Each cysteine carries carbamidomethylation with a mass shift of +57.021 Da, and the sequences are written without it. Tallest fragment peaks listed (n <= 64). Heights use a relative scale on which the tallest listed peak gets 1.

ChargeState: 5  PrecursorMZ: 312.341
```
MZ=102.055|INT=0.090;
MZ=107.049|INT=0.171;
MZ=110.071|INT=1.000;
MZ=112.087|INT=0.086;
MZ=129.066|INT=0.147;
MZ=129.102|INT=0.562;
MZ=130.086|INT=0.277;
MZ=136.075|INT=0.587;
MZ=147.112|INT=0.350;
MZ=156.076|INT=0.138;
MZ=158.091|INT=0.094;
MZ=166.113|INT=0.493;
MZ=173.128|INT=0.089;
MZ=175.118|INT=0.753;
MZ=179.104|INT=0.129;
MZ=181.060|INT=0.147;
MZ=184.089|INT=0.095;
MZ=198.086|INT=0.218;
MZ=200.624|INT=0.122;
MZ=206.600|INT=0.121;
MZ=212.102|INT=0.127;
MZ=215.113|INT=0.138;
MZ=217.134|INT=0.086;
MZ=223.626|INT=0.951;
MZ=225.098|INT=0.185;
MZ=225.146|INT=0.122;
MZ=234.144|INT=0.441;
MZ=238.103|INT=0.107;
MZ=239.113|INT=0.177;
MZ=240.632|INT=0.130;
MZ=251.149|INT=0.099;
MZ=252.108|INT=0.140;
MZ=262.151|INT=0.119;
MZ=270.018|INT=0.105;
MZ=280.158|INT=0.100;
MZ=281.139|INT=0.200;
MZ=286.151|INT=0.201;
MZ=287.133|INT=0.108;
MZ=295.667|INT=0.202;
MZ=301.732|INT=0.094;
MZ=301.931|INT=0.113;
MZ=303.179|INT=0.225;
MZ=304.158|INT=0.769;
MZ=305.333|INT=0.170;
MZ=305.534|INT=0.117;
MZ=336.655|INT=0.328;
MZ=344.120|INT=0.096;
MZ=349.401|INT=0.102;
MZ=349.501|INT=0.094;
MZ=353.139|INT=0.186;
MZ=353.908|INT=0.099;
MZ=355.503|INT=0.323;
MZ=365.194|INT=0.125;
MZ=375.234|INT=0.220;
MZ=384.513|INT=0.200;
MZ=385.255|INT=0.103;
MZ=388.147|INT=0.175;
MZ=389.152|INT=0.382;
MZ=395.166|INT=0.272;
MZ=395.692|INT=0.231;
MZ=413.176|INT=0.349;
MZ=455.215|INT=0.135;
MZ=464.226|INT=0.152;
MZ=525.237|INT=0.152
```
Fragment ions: 175.118 [y1] | 166.113 [y2 2+] | 223.626 [y3 2+] | 281.139 [y4 2+] | 395.692 [y6 2+] | 464.226 [y7 2+] | 355.503 [y8 3+] | 384.513 [y9 3+] | 158.091 [y1-NH3] | 215.113 [y3-NH3 2+] | 336.655 [y5-NH3 2+] | 455.215 [y7-H2O 2+] | 102.055 [a1] | 225.098 [SH internal] | 239.113 [HT internal] | 110.071 [imm(H)] | 112.087 [imm(R-NH3)] | 136.075 [imm(Y)]
Sequence: ENYSHHTQDDRR
Posterior probability: 0.99
Molecular formula: C62H92N24O24; Calculated mass: 1556.6716 Da; Source protein: TATA-binding protein-associated factor 2N (TAF15, Q92804); Taxon: Homo sapiens; Residues whose order the peaks leave open: E1-Y3, T7-Q8

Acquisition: The origin of the sample is Homo sapiens. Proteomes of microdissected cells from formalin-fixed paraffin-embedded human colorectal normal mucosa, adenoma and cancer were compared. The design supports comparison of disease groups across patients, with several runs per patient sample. Sample details: material: colorectal tissue, microdissected cells (FFPE); clinical group: cancer. The digest was prepared with trypsin. Dissociation method: HCD.